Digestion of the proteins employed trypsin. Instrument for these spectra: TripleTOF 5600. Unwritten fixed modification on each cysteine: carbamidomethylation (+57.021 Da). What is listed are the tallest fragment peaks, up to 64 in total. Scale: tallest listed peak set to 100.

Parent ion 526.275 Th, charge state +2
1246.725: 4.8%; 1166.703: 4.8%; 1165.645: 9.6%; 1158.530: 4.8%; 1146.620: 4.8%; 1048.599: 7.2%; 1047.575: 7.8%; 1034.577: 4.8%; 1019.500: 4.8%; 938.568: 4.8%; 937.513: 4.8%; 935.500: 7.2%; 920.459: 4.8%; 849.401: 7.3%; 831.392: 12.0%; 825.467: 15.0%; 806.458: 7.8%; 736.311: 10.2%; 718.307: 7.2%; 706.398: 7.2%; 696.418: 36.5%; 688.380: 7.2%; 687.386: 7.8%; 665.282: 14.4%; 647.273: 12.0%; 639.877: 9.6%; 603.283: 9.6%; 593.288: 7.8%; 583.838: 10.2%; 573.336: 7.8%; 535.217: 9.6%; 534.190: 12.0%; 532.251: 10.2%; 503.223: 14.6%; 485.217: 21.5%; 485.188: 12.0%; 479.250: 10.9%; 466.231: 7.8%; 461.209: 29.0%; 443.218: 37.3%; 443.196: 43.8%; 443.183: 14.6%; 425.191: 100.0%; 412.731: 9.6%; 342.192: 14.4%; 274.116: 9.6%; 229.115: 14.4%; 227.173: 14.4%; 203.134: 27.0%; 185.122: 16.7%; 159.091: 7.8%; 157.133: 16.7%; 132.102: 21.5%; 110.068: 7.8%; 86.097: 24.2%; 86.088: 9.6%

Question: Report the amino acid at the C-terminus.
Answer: Leucine or isoleucine (L/I)

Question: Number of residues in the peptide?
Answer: Its length is 9 residues.

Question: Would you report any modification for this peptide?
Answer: Nope.

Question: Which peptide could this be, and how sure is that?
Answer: IDYSWIAAL
Confidence in the match: 0.99
Other candidates: nothing close

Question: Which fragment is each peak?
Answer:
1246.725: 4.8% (?); 1166.703: 4.8% (?); 1165.645: 9.6% (?); 1158.530: 4.8% (?); 1146.620: 4.8% (?); 1048.599: 7.2% (?); 1047.575: 7.8% (?); 1034.577: 4.8% (?); 1019.500: 4.8% (?); 938.568: 4.8% (?); 937.513: 4.8% (?); 935.500: 7.2% (?); 920.459: 4.8% (b8); 849.401: 7.3% (b7); 831.392: 12.0% (b7-H2O); 825.467: 15.0% (?); 806.458: 7.8% (?); 736.311: 10.2% (?); 718.307: 7.2% (?); 706.398: 7.2% (?); 696.418: 36.5% (?); 688.380: 7.2% (?); 687.386: 7.8% (?); 665.282: 14.4% (b5); 647.273: 12.0% (b5-H2O); 639.877: 9.6% (?); 603.283: 9.6% (?); 593.288: 7.8% (?); 583.838: 10.2% (?); 573.336: 7.8% (y5); 535.217: 9.6% (?); 534.190: 12.0% (?); 532.251: 10.2% (?); 503.223: 14.6% (?); 485.217: 21.5% (?); 485.188: 12.0% (?); 479.250: 10.9% (?); 466.231: 7.8% (?); 461.209: 29.0% (b4-H2O); 443.218: 37.3% (?); 443.196: 43.8% (?); 443.183: 14.6% (?); 425.191: 100.0% (?); 412.731: 9.6% (?); 342.192: 14.4% (?); 274.116: 9.6% (?); 229.115: 14.4% (b2); 227.173: 14.4% (?); 203.134: 27.0% (y2); 185.122: 16.7% (?); 159.091: 7.8% (Imm-W); 157.133: 16.7% (?); 132.102: 21.5% (y1); 110.068: 7.8% (?); 86.097: 24.2% (Imm-L/I); 86.088: 9.6% (?)